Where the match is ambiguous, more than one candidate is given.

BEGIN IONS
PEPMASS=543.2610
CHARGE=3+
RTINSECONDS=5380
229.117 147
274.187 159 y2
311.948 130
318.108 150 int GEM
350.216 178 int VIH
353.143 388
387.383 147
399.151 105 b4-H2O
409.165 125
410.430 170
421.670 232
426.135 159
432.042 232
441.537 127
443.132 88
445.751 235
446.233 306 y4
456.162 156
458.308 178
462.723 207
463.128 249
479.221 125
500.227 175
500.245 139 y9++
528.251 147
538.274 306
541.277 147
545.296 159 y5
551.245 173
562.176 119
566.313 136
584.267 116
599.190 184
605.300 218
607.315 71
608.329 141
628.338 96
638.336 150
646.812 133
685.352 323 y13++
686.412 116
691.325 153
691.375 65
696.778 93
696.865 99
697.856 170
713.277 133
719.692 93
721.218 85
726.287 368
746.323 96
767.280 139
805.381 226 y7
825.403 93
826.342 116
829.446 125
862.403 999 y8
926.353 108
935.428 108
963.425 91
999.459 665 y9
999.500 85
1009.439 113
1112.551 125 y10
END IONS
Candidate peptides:
1. EESAVIHGEMVGDVR: 99%
PTMs: none
Molecular formula: C67H110N20O25S

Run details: Proteins were digested with trypsin. The measurements were made on timsTOF Pro.